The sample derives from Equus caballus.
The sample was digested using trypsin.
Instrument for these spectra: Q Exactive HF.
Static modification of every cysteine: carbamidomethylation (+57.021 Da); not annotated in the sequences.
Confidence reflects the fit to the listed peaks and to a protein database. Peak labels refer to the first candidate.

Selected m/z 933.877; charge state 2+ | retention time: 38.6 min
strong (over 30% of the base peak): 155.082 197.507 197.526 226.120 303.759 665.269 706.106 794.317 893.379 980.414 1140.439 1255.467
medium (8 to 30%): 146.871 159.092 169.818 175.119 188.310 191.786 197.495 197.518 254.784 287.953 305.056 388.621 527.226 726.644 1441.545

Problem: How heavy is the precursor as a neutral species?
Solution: First m/z − 1.00728, then × 2: 1865.739 Da.

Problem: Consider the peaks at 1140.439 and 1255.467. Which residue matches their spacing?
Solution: The two peaks differ by 115.028; this matches aspartate (D), residue mass 115.027.

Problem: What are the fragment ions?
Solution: {"y1 +R": 175.119, "y6": 665.269, "y7 +E": 794.317, "y8 +V": 893.379, "y9 +S": 980.414, "y10 +C": 1140.439, "y11 +D": 1255.467, "y12 +W": 1441.545, "int PG": 155.082, "int APG": 226.120, "int PGAWD": 527.226, "immonium W": 159.092}

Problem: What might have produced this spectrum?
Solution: EAPGAWDCSVESGGCER (prob. 99%)

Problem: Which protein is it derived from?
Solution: Thrombomodulin (THBD, F6PNE7), residues 236 to 252.

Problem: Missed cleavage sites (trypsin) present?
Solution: Missed sites: 0.